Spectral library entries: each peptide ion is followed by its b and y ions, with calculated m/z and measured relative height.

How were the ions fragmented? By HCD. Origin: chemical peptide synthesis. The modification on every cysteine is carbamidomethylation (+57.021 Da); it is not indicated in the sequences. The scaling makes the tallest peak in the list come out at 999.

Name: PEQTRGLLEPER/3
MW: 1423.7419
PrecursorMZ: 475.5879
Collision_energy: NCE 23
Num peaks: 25
175.119 70 y(1)
201.111 20 y(3)²⁺
227.103 200 b(2)
306.659 20 b(5)²⁺
322.174 20 y(5)²⁺
335.169 20 b(6)²⁺
355.161 30 b(3)
391.711 110 b(7)²⁺
401.214 240 y(3)
448.253 90 b(8)²⁺
485.277 20 y(8)²⁺
512.775 230 b(9)²⁺
530.257 100 y(4)
535.801 150 y(9)²⁺
561.301 10 b(10)²⁺
599.831 999 y(10)²⁺
612.310 20 b(5)
625.822 50 b(11)²⁺
643.341 90 y(5)
664.352 789 y(11)²⁺
669.331 20 b(6)
782.416 40 b(7)
813.446 20 y(7)
895.500 20 b(8)
1024.542 20 b(9)

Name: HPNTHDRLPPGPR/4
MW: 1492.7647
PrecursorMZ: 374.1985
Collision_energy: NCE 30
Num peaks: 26
136.589 10 y(2)²⁺
175.119 210 y(1)
213.627 40 y(4)²⁺
235.119 180 b(2)
262.153 140 y(5)²⁺
272.172 180 y(2)
286.804 270 b(7)³⁺
324.498 170 b(8)³⁺
329.193 450 y(3)
348.861 50 y(9)³⁺
349.162 30 b(3)
351.651 30 b(6)²⁺
356.849 80 b(9)³⁺
396.746 180 y(7)²⁺
426.246 999 y(4)
429.702 430 b(7)²⁺
450.210 40 b(4)
452.909 190 y(12)³⁺
454.259 350 y(8)²⁺
486.244 380 b(8)²⁺
522.789 260 y(9)²⁺
523.299 370 y(5)
534.770 10 b(9)²⁺
573.312 240 y(10)²⁺
630.334 500 y(11)²⁺
636.383 50 y(6)

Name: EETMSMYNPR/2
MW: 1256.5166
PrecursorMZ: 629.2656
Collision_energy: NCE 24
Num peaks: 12
175.119 80 y(1)
259.092 160 b(2)
272.172 290 y(2)
360.140 170 b(3)
386.215 200 y(3)
449.699 40 y(7)²⁺
500.223 40 y(8)²⁺
549.278 390 y(4)
680.318 360 y(5)
767.350 999 y(6)
898.391 320 y(7)
999.439 380 y(8)

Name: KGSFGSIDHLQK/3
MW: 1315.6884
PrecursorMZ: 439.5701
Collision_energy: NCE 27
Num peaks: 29
147.113 709 y(1)
186.124 97 b(2)
263.161 806 y(4)²⁺
273.156 64 b(3)
275.171 290 y(2)
282.642 32 b(6)²⁺
320.674 387 y(5)²⁺
377.216 193 y(6)²⁺
388.255 419 y(3)
420.224 97 b(4)
420.732 193 y(7)²⁺
449.243 354 y(8)²⁺
465.227 644 b(9)²⁺
477.246 193 b(5)
521.769 290 b(10)²⁺
522.777 387 y(9)²⁺
525.314 419 y(4)
564.278 548 b(6)
566.293 258 y(10)²⁺
585.799 419 b(11)²⁺
594.804 999 y(11)²⁺
640.341 612 y(5)
677.362 64 b(7)
753.425 129 y(6)
792.389 226 b(8)
840.457 129 y(7)
897.479 290 y(8)
929.448 97 b(9)
1044.547 32 y(9)

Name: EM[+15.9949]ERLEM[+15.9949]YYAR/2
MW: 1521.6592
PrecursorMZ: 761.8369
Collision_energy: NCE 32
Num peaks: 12
175.119 999 y(1)
246.156 222 y(2)
277.085 111 b(2)
409.219 222 y(3)
559.277 222 y(8)²⁺
572.283 222 y(4)
623.798 111 y(9)²⁺
697.316 333 y(10)²⁺
719.318 333 y(5)
848.361 222 y(6)
961.445 222 y(7)
1348.555 111 b(10)

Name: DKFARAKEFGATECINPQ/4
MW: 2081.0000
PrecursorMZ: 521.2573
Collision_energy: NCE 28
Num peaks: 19
147.076 390 y(1)
244.129 999 y(2)
358.172 40 y(3)
365.198 20 b(9)³⁺
391.198 10 b(3)
441.567 30 b(12)³⁺
484.581 70 b(13)³⁺
537.924 200 b(14)³⁺
547.293 20 b(9)²⁺
575.619 40 b(15)³⁺
575.804 10 b(10)²⁺
611.322 100 b(11)²⁺
613.633 60 y(16)³⁺
618.336 30 b(5)
661.846 90 b(12)²⁺
726.367 230 b(13)²⁺
806.383 410 b(14)²⁺
862.925 130 b(15)²⁺
919.946 30 y(16)²⁺

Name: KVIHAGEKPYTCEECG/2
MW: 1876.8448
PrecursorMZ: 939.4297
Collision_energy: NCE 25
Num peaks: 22
236.070 150 y(2)
341.255 120 b(3)
365.113 60 y(3)
478.314 220 b(4)
549.351 220 b(5)
654.186 90 y(5)
692.856 100 b(12)²⁺
735.415 140 b(7)
755.233 90 y(6)
757.377 240 b(13)²⁺
769.306 180 y(13)²⁺
821.898 999 b(14)²⁺
825.848 340 y(14)²⁺
863.510 490 b(8)
875.382 160 y(15)²⁺
901.914 789 b(15)²⁺
1015.350 450 y(8)
1123.626 90 b(10)
1143.445 90 y(9)
1224.674 110 b(11)
1329.509 110 y(11)
1400.546 90 y(12)

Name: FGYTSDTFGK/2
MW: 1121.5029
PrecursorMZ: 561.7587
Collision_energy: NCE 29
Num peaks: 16
147.113 40 y(1)
204.134 150 y(2)
205.097 330 b(2)
351.203 180 y(3)
368.160 90 b(3)
378.182 20 y(7)²⁺
452.250 180 y(4)
459.714 50 y(8)²⁺
469.208 40 b(4)
567.277 110 y(5)
654.309 599 y(6)
671.267 20 b(6)
755.357 999 y(7)
772.315 30 b(7)
918.420 460 y(8)
975.442 839 y(9)

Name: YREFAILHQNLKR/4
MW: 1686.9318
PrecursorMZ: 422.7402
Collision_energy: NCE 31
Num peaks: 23
175.119 260 y(1)
265.824 70 y(6)³⁺
303.214 80 y(2)
303.519 70 y(7)³⁺
320.172 160 b(2)
329.703 20 y(5)²⁺
334.164 30 b(5)²⁺
341.214 30 y(8)³⁺
398.233 999 y(6)²⁺
416.298 30 y(3)
449.214 160 b(3)
454.775 549 y(7)²⁺
505.281 10 b(12)³⁺
511.317 180 y(8)²⁺
530.341 140 y(4)
546.835 90 y(9)²⁺
596.283 220 b(4)
658.399 330 y(5)
667.320 410 b(5)
780.404 100 b(6)
795.458 80 y(6)
893.488 20 b(7)
908.542 10 y(7)

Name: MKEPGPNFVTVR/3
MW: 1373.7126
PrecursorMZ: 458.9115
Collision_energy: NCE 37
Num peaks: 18
175.119 490 y(1)
260.143 80 b(2)
274.187 120 y(2)
320.660 10 b(6)²⁺
375.235 999 y(3)
389.185 150 b(3)
416.737 60 y(7)²⁺
445.248 10 y(8)²⁺
474.303 559 y(4)
493.775 60 y(9)²⁺
543.260 120 b(5)
621.372 320 y(5)
735.415 170 y(6)
754.355 40 b(7)
832.468 40 y(7)
889.489 80 y(8)
901.424 10 b(8)
986.542 80 y(9)

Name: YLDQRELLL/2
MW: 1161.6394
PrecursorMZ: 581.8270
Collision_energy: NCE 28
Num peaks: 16
132.102 190 y(1)
245.186 320 y(2)
277.155 260 b(2)
392.182 60 b(3)
403.196 160 b(6)²⁺
459.738 260 b(7)²⁺
500.295 10 y(8)²⁺
516.280 80 b(8)²⁺
643.414 60 y(5)
676.341 40 b(5)
771.472 230 y(6)
805.384 220 b(6)
886.499 999 y(7)
918.468 849 b(7)
999.583 160 y(8)
1031.552 300 b(8)

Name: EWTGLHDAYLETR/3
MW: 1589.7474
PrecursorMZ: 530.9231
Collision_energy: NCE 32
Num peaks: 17
175.119 80 y(1)
259.650 50 y(4)²⁺
276.167 500 y(2)
316.129 20 b(2)
405.209 450 y(3)
502.743 809 y(8)²⁺
518.293 470 y(4)
559.285 120 y(9)²⁺
587.796 549 y(10)²⁺
638.320 999 y(11)²⁺
681.357 270 y(5)
731.360 70 y(12)²⁺
752.394 280 y(6)
867.421 529 y(7)
910.405 20 b(8)
1004.480 150 y(8)
1117.564 10 y(9)

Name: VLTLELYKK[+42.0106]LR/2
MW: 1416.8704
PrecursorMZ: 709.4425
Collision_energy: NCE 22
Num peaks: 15
175.119 170 y(1)
213.160 150 b(2)
314.207 80 b(3)
458.309 410 y(3)
552.842 130 y(8)²⁺
556.334 120 b(5)
586.404 280 y(4)
603.366 999 y(9)²⁺
659.908 290 y(10)²⁺
669.418 110 b(6)
749.467 450 y(5)
862.551 410 y(6)
991.594 450 y(7)
1205.725 280 y(9)
1243.766 120 b(10)